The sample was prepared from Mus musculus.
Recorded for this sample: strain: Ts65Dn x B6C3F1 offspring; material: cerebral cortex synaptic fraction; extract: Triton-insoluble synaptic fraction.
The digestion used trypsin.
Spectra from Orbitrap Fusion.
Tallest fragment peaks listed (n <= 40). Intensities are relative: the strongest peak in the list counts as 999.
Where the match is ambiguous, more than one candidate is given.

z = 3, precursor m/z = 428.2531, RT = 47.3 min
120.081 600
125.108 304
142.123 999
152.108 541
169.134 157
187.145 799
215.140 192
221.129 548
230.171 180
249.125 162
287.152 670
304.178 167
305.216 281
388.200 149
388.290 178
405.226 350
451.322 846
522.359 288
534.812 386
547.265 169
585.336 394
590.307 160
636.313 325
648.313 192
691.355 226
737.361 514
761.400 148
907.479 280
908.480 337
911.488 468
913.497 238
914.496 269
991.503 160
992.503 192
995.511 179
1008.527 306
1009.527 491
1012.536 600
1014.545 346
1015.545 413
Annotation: y1 = 451.322, a2 = 187.145, Imm-F = 120.081, y7++ = 585.336, y6++ = 534.812, TFR internal = 405.226, y2 = 522.359, intact tag = 305.216, b2 = 215.140, FREN internal = 547.265, b6 = 761.400
Candidate peptides:
* LTFRENAK[+304.2071] - 98%
PTMs: a TMTpro tag on K8
Formula: C51[13C]7H96N14[15N]2O16
Error: +0.7 ppm
Share of listed intensity explained: 31%
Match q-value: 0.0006
Source protein: Microtubule-associated protein tau (Mapt, P10637)
Residues: 668-675
Taxon: Mus musculus
Order taken from the database: F3-N6